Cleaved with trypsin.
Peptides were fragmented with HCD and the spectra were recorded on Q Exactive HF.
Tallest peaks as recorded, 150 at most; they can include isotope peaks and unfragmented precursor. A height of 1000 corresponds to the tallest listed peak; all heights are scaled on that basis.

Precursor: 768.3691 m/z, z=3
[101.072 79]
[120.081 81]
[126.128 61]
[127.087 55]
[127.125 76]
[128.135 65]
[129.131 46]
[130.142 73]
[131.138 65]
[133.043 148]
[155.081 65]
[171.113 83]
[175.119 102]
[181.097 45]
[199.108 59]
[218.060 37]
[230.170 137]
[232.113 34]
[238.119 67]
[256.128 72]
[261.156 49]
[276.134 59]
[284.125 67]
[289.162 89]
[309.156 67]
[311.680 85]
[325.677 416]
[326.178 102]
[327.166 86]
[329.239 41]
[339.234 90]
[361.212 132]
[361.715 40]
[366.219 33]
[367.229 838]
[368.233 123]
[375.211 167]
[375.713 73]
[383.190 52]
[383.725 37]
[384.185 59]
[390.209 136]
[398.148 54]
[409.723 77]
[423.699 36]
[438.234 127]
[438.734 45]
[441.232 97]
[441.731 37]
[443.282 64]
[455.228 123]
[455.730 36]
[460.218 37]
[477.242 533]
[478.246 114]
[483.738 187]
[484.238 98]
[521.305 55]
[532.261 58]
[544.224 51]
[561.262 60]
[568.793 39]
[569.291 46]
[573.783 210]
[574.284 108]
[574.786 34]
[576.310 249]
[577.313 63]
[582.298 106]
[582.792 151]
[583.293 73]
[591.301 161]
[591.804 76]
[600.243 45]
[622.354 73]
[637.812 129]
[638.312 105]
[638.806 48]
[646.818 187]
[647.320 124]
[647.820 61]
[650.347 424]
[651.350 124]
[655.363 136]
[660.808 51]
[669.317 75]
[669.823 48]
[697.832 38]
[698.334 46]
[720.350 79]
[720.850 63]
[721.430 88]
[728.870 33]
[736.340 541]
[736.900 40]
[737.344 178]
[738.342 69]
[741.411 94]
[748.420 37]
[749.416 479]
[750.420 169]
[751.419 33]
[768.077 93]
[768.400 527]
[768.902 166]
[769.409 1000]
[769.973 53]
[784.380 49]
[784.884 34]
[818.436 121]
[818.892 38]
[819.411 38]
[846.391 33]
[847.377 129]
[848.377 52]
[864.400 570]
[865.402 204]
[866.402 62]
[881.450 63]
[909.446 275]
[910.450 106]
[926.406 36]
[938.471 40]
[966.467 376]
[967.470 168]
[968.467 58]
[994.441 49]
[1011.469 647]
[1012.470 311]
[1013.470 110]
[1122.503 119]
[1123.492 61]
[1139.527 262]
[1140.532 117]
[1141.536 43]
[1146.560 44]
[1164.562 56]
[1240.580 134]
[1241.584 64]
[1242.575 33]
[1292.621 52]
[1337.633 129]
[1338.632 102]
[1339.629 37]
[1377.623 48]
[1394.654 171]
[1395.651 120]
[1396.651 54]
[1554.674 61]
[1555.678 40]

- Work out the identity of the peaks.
  175.119 is y1 +R, 289.162 is y2 +N, 390.209 is y3 +T, 477.242 is y4 +S, 576.310 is y5 +V, 736.340 is y6 +C(cam), 864.400 is y7 +Q, 1011.469 is y8 +F, 1139.527 is y9 +Q, 1240.580 is y10 +T, 1337.633 is y11 +P, 669.317 is y11^2, 1394.654 is y12 +G, 697.832 is y12^2, 1554.674 is y13 +C(cam), 367.229 is b1 +(tmt)-H, 521.305 is b3 +PG, 261.156 is b3^2, 650.347 is b4 +E, 325.677 is b4^2, 749.416 is b5 +V, 375.211 is b5^2, 909.446 is b6 +C(cam), 455.228 is b6^2, 966.467 is b7 +G, 483.738 is b7^2, 532.261 is b8^2 +P, 1164.562 is b9 +T, 582.792 is b9^2, 1292.621 is b10 +Q, 646.818 is b10^2, 720.350 is b11^2 +F, 784.380 is b12^2 +Q, 460.218 is y4-17, 846.391 is y7-18, 847.377 is y7-17, 423.699 is y7-18^2, 994.441 is y8-17, 1122.503 is y9-17, 561.262 is y9-18^2, 660.808 is y11-17^2, 1377.623 is y12-17, 1146.560 is b9-18, 573.783 is b9-18^2, 637.812 is b10-18^2, 339.234 is a1, 622.354 is a4, 881.450 is a6, 938.471 is a7, 127.087 is internal PG-28, 155.081 is internal PG, 171.113 is internal PT-28, 181.097 is internal PT-18, 199.108 is internal PT, 218.060 is internal C(cam)G, 238.119 is internal GPT-18, 256.128 is internal GPT, 276.134 is internal QF, 284.125 is internal PGE, 309.156 is internal PTQ-18, 327.166 is internal PTQ, 383.190 is internal PGEV, 384.185 is internal GPTQ, 600.243 is internal PGEVC(cam)G, 101.072 is imm. Q, 120.081 is imm. F, 133.043 is imm. C(cam), 230.170 is tag ion, 126.128 is reporter ion, 127.125 is reporter ion, 128.135 is reporter ion, 129.131 is reporter ion, 130.142 is reporter ion, 131.138 is reporter ion, 326.178 is b4^2 13C, 368.233 is b1 13C, 375.713 is b5^2 13C, 455.730 is b6^2 13C, 478.246 is y4 13C, 484.238 is b7^2 13C, 574.284 is b9-18^2 13C, 574.786 is b9-18^2 13C2, 577.313 is y5 13C, 583.293 is b9^2 13C, 638.312 is b10-18^2 13C, 647.320 is b10^2 13C, 647.820 is b10^2 13C2, 651.350 is b4 13C, 669.823 is y11^2 13C, 698.334 is y12^2 13C, 720.850 is b11^2 13C, 737.344 is y6 13C, 738.342 is y6 13C2, 750.420 is b5 13C, 751.419 is b5 13C2, 784.884 is b12^2 13C, 848.377 is y7-17 13C, 865.402 is y7 13C, 866.402 is y7 13C2, 910.450 is b6 13C, 967.470 is b7 13C, 968.467 is b7 13C2, 1012.470 is y8 13C, 1013.470 is y8 13C2, 1140.532 is y9 13C, 1141.536 is y9 13C2, 1241.584 is y10 13C, 1338.632 is y11 13C, 1339.629 is y11 13C2, 1395.651 is y12 13C, 1396.651 is y12 13C2, 1555.678 is y13 13C

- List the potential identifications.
  (tmt)-HPGEVC(cam)GPTQFQC(cam)VSTNR
P(correct): 99%

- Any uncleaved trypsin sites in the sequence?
  Zero.

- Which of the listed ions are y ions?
  y1, y2, y3, y4, y5, y6, y7, y8, y9, y10, y11, y12 and y13.

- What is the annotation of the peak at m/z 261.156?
  m/z 261.156, ion b3^2, the first 3 residues (HPG), charge 2+.

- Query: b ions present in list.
  b1, b3, b4, b5, b6, b7, b8, b9, b10, b11 and b12.